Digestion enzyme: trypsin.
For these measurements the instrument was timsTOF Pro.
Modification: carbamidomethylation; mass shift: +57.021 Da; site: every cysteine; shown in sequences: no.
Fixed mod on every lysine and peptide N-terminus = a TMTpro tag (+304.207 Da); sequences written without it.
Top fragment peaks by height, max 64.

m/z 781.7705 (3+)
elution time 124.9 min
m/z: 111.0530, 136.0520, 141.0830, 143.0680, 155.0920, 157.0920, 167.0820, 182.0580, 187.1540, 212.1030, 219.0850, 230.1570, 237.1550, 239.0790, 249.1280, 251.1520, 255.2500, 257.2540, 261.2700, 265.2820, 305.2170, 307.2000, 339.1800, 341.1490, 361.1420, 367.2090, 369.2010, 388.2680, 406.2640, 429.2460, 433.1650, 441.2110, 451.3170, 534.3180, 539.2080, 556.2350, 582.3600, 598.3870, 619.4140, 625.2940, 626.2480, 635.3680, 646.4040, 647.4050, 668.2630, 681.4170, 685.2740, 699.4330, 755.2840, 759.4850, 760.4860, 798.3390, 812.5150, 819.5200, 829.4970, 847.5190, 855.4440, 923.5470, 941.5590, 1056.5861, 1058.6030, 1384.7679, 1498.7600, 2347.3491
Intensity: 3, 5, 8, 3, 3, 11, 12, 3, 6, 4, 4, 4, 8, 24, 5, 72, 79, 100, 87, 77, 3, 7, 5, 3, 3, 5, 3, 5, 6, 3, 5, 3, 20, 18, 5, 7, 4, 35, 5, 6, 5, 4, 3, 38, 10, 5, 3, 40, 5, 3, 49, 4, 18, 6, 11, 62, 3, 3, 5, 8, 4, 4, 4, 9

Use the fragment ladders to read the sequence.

Charge 3+ and m/z 781.7705 put the neutral mass of the precursor at 2342.290 Da.

Series: y; read from: C-terminus; start: water plus a proton (19.018):
y1 451.3170: +432.2992 = K(+304.21)
y2 598.3870: +147.0700 = F
y3 699.4330: +101.0460 = T
y4 812.5150: +113.0820 = L/I
y5 941.5590: +129.0440 = E
y6 1056.5861: +115.0271 = D
Difference between MH+ and the last y ion: 1286.71 = residues left unassigned

We read the b series from the N-terminus, starting from a proton (1.007):
b1 406.2640: +405.2567 = T with the terminal +304.21
b2 534.3180: +128.0540 = Q
b3 647.4050: +113.0870 = L/I
b4 760.4860: +113.0810 = L/I
b5 847.5190: +87.0330 = S
b7 1058.6030: +211.0840 = possibly N + P (order not shown)

Given the precursor mass, the b ion at 1058.6030 and the y ion at 1056.5861 break bonds that are 229.12 apart: possibly Q + T (order not shown)

Partial sequence: TQLLS{211.0840}{229.12}DELTFK. Mass does not tell L from I, so L stands for either.

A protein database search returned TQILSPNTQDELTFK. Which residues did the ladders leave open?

211.0840: PN, 211.096 by calculation
229.12: TQ, 229.106 by calculation
The whole peptide comes to 2342.298 Da, against 2342.290 measured.

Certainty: 0.99
Peak annotations:
y1 451.3170
y2 598.3870
y3 699.4330
y4 812.5150
y5 941.5590
y6 1056.5861
b1 406.2640
b2 534.3180
b3 647.4050
b4 760.4860
b5 847.5190
b7 1058.6030
y3-H2O 681.4170
y5-H2O 923.5470
a3 619.4140
a5 819.5200
internal-PNTQ 441.2110
internal-PNTQD 556.2350
internal-PNTQDE 685.2740